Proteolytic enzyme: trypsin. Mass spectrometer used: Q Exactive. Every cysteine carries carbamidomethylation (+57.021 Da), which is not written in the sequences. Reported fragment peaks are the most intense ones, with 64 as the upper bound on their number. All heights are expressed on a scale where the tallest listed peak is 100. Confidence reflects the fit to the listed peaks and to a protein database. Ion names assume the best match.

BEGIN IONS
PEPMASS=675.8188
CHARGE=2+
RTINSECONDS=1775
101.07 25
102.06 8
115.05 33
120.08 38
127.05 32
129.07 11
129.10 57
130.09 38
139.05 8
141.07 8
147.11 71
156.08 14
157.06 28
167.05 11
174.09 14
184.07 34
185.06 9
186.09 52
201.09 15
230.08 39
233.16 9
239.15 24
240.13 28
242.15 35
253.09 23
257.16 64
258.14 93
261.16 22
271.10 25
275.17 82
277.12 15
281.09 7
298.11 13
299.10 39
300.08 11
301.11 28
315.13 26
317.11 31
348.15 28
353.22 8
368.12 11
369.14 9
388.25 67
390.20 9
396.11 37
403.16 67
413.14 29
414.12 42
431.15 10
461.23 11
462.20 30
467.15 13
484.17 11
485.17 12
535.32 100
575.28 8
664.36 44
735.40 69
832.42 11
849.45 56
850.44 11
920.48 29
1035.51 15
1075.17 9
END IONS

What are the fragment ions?
147.11 = y1 +K | 275.17 = y2 +Q | 388.25 = y3 +L | 535.32 = y4 +F | 664.36 = y5 +E | 735.40 = y6 +A | 849.45 = y7 +N | 920.48 = y8 +A | 1035.51 = y9 +D | 575.28 = y10²⁺ +N | 115.05 = b2 +GG | 431.15 = b5 +SND | 129.10 = y1-H2O | 130.09 = y1-NH3 | 257.16 = y2-H2O | 258.14 = y2-NH3 | 832.42 = y7-NH3 | 184.07 = b3-H2O | 298.11 = b4-H2O | 299.10 = b4-NH3 | 413.14 = b5-H2O | 414.12 = b5-NH3 | 484.17 = b6-H2O | 485.17 = b6-NH3 | 174.09 = a3 | 403.16 = a5 | 186.09 = int AN | 201.09 = int AE | 230.08 = int ND | 233.16 = int FL-CO | 242.15 = int LQ | 261.16 = int FL | 277.12 = int EF | 301.11 = int NDA | 315.13 = int NAE | 317.11 = int SND | 348.15 = int AEF | 390.20 = int EFL | 462.20 = int NAEF | 101.07 = immonium Q | 102.06 = immonium E | 120.08 = immonium F

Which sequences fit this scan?
GGSNDANAEFLQK
ID confidence: 99%
Close rivals: none

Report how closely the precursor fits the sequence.
Theoretical m/z = 675.8179, thus error = +1.4 ppm.

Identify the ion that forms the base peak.
The ion at m/z 535.32 is y4, corresponding to the last 4 residues (FLQK), charge 1+.